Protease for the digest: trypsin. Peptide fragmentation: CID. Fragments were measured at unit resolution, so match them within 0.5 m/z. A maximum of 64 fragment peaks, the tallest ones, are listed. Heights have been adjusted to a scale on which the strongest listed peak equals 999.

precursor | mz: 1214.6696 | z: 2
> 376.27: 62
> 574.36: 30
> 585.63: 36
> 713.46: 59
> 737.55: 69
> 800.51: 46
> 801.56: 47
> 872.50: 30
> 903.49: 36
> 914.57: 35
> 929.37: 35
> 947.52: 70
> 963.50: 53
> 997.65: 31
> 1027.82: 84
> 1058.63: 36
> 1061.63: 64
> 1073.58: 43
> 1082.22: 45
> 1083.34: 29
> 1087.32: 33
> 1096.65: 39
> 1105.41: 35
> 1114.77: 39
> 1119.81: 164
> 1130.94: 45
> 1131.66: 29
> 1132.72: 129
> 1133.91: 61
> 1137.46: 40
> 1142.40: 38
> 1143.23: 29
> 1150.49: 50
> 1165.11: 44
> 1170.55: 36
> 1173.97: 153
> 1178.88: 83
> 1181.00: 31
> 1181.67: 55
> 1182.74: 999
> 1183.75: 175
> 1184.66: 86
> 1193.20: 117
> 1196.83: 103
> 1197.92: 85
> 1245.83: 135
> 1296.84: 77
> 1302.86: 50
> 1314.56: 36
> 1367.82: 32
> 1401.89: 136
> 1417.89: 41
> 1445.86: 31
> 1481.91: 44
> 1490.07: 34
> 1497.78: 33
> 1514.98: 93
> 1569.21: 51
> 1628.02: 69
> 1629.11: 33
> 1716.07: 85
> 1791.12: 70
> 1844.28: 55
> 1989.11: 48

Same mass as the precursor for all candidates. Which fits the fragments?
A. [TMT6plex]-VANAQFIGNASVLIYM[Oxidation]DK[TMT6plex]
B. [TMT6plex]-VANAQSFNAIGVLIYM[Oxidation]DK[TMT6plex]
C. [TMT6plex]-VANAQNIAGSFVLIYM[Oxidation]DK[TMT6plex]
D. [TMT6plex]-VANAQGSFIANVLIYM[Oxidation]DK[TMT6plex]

Pick B, [TMT6plex]-VANAQSFNAIGVLIYM[Oxidation]DK[TMT6plex].

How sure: 99%
Interpreted peaks: 376.27 -> y(1) | 801.56 -> y(4) | 914.57 -> y(5) | 1027.82 -> y(6) | 1183.75 -> y(8) | 1296.84 -> y(9) | 1367.82 -> y(10) | 1481.91 -> y(11) | 1716.07 -> y(13) | 713.46 -> b(5) | 800.51 -> b(6) | 947.52 -> b(7) | 1061.63 -> b(8) | 1132.72 -> b(9) | 1245.83 -> b(10) | 1302.86 -> b(11) | 1401.89 -> b(12) | 1514.98 -> b(13) | 1628.02 -> b(14) | 1791.12 -> b(15) | 1114.77 -> b(9)-18 | 1133.91 -> b(9) M+1 | 1184.66 -> y(8) M+1